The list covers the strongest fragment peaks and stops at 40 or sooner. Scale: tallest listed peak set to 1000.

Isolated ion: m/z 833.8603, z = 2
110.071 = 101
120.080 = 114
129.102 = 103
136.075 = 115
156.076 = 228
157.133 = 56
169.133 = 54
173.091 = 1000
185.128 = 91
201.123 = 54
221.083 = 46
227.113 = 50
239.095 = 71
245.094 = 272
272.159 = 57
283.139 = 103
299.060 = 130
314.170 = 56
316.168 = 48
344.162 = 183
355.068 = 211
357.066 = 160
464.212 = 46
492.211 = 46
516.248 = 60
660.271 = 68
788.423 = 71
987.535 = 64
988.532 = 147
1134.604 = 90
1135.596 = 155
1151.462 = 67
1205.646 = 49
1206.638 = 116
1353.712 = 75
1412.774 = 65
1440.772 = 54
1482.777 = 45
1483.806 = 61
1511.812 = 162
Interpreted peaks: 173.091 = y2; 272.159 = y3; 516.248 = y5; 492.211 = b5; 1151.462 = b10; 464.212 = a5; 344.162 = internal PM[+15.9949]V; 120.080 = immonium F; 136.075 = immonium Y
Peptide call: GDGVYGFEYYPM[+15.9949]VPG
P(correct): 90%
Mods: oxidation on M12; Elemental formula: C78H103N15O24S; Calculated monoisotopic mass: 1665.7021 Da; Precursor error: +2.4 ppm; Bonds covered: 4 of 14; Protein: Filamin-A (FLNA, P21333); Observed mass: 1665.706 Da

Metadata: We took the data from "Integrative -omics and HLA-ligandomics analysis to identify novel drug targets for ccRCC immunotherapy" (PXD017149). The sample material stems from Homo sapiens. Sample details: material: tumor tissue; clinical group: clear cell renal cell carcinoma; extract: HLA class II peptides (Tü39 and L243 immunoprecipitation). The peptides under study were measured in the absence of a protease digestion step. Which instrument and fragmentation? LTQ Orbitrap and HCD.